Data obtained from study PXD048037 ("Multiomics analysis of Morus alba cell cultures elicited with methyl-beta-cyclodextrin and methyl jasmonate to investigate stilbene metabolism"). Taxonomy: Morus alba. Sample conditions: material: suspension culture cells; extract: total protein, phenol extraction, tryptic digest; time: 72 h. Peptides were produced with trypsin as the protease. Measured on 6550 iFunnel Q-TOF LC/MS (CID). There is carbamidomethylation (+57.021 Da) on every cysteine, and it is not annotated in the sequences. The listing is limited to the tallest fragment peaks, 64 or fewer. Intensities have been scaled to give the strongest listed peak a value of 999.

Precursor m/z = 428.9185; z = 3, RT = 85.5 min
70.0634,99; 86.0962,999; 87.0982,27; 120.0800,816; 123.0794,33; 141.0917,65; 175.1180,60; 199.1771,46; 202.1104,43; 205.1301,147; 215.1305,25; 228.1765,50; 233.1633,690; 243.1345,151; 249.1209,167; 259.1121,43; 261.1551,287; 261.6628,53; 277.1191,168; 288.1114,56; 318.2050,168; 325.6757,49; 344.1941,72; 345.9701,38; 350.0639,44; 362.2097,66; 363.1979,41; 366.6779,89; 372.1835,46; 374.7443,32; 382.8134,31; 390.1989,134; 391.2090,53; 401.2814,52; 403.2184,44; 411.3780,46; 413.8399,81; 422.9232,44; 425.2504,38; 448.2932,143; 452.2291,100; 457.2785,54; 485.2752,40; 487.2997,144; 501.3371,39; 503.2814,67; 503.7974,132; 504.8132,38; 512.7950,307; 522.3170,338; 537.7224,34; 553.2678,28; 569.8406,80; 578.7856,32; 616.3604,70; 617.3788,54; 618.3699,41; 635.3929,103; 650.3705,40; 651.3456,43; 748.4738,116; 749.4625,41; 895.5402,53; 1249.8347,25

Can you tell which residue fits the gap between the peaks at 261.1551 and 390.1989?
The step is 129.0438; glutamate (E) has residue mass 129.0426 and matches it.

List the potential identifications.
- FLEFILPHIR | firm

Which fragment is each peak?
70.0634: immonium P
86.0962: immonium L/I
87.0982: immonium L/I M+1
120.0800: immonium F
175.1180: y_1
233.1633: a_2
261.1551: b_2
261.6628: y_4^2
318.2050: y_5^2
362.2097: a_3
372.1835: b_3-H2O
374.7443: y_6^2
390.1989: b_3
422.9232: parent-H2O^3
425.2504: y_3
503.2814: int. LEFI
503.7974: y_8-H2O^2
512.7950: y_8^2
522.3170: y_4
618.3699: y_5-NH3
635.3929: y_5
748.4738: y_6
895.5402: y_7

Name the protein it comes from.
NADP-dependent alkenal double bond reductase P2 (L484_020362, W9S476, Morus notabilis), residues 295 to 304.

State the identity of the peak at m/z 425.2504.
The annotation at m/z 425.2504 is y_3, which stands for the last 3 residues (HIR), charge 1+.